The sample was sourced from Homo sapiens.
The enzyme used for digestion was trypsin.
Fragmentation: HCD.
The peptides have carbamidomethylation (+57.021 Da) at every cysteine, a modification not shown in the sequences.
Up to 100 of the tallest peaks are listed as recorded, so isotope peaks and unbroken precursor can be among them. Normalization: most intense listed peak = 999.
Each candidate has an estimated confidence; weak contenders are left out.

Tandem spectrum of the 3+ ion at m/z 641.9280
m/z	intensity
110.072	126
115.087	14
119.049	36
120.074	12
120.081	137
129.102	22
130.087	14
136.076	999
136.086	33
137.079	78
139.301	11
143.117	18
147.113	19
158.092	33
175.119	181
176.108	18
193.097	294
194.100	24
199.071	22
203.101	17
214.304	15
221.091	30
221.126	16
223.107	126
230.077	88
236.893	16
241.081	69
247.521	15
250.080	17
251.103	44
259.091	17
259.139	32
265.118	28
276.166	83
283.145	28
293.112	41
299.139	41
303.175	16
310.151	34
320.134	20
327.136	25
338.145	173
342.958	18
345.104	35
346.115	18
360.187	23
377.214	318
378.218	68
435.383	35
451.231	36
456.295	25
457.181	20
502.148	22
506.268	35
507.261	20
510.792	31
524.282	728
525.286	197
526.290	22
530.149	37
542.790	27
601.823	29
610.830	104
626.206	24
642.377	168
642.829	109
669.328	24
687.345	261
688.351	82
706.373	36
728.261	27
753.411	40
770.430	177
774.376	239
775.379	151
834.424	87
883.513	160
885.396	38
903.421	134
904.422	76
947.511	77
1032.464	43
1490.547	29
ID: GYNDDYYEESYFTTR picked at isotope +1, 0.90
Modifications: none | Formula: C86H111N19O32 | Monoisotopic mass: 1921.7643 Da | Matched intensity: 70% | Protein: Emerin (EMD, P50402)
Assigned peaks:
120.081,immonium F
136.076,immonium Y
137.079,immonium Y isotope
158.092,y1-NH3+
175.119,y1+
193.097,a2+
194.100,a2+ isotope
203.101,TT internal
221.091,b2+
223.107,SY-CO internal
230.077,ND internal
241.081,EE-H2O internal
251.103,SY internal
259.091,EE internal
259.139,y2-NH3+
265.118,YE-CO internal
276.166,y2+
293.112,YE internal
299.139,YY-CO internal
327.136,YY internal
345.104,NDD internal
360.187,y3-NH3+
377.214,y3+
378.218,y3+ isotope
506.268,y4-H2O+
524.282,y4+
525.286,y4+ isotope
526.290,y4+ 2nd isotope
669.328,y5-H2O+
687.345,y5+
688.351,y5+ isotope
774.376,y6+
775.379,y6+ isotope
903.421,y7+
904.422,y7+ isotope
1032.464,y8+